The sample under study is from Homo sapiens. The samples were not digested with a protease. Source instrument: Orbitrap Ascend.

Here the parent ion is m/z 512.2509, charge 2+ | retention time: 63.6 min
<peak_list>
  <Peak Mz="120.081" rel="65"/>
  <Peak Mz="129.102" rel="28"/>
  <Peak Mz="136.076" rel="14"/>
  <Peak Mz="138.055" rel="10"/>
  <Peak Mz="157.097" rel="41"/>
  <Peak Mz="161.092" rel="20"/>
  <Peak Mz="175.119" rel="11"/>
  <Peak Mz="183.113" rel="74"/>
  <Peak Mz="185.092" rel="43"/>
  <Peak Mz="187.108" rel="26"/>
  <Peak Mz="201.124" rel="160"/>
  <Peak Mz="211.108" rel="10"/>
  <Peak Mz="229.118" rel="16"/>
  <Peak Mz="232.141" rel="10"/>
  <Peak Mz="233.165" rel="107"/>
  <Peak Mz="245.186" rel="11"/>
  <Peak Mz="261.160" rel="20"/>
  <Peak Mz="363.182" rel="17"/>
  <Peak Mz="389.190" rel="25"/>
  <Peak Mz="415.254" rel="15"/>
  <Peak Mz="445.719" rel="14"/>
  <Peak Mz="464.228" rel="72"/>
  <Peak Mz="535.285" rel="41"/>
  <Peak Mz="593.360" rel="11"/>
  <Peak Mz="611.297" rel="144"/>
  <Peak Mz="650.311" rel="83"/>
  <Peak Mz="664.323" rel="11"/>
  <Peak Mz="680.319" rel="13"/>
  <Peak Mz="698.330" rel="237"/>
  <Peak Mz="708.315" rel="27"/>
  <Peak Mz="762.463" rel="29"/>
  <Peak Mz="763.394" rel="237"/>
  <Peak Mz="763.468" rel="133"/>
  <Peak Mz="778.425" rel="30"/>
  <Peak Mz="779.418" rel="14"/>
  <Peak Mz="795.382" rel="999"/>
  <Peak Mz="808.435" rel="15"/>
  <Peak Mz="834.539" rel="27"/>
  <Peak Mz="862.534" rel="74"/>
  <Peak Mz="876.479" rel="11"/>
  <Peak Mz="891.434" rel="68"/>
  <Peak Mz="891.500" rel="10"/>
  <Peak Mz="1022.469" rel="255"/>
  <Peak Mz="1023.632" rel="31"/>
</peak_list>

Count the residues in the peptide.
Number of residues: 9.

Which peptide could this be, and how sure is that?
{"EVPSFTMGR": "very high"}

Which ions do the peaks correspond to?
- immonium F, 120.081
- internal PS-28, 157.097
- y1, 175.119
- internal PS, 185.092
- a2, 201.124
- b2-18, 211.108
- b2, 229.118
- y2, 232.141
- y3, 363.182
- y7-18^2, 389.190
- y4, 464.228
- y5, 611.297
- y6-18, 680.319
- y6, 698.330
- y7, 795.382

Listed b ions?
b2.

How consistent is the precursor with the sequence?
Calculation gives m/z 512.2500, hence an error of +1.7 ppm.

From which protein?
PRKR-interacting protein 1 (PRKRIP1, Q9H875), residues 176 to 184.